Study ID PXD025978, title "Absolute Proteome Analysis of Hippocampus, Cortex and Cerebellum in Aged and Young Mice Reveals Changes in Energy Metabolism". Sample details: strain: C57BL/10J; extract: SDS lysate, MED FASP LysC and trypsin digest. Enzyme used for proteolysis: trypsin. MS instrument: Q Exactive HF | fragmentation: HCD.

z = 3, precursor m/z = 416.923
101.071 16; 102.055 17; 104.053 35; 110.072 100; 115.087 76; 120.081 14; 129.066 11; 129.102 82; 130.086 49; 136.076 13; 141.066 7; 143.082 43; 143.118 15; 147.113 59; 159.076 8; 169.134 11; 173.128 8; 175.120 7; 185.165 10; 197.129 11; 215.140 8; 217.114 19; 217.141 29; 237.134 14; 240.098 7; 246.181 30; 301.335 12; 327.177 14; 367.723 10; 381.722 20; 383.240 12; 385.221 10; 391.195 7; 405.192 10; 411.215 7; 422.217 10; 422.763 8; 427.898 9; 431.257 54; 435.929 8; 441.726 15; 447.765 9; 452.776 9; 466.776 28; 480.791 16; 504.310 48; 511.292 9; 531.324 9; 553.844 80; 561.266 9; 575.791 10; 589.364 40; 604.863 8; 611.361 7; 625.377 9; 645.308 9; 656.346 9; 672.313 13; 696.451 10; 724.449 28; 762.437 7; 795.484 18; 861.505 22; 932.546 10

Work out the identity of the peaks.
{"imm(Q)": 101.071, "imm(H)": 110.072, "a2": 115.087, "y1-H2O": 129.102, "y1-NH3": 130.086, "b2": 143.082, "y1": 147.113, "internal HV": 237.134, "y2": 246.181, "y3": 383.240, "y7++": 447.765, "y8++": 504.310, "y9++": 553.844, "y10++": 589.364, "b6": 625.377}

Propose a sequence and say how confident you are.
  AAVLRNQIHVK, very strong, 99%

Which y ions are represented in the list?
y1, y2, y3, y7, y8, y9 and y10.

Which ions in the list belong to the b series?
b2 and b6.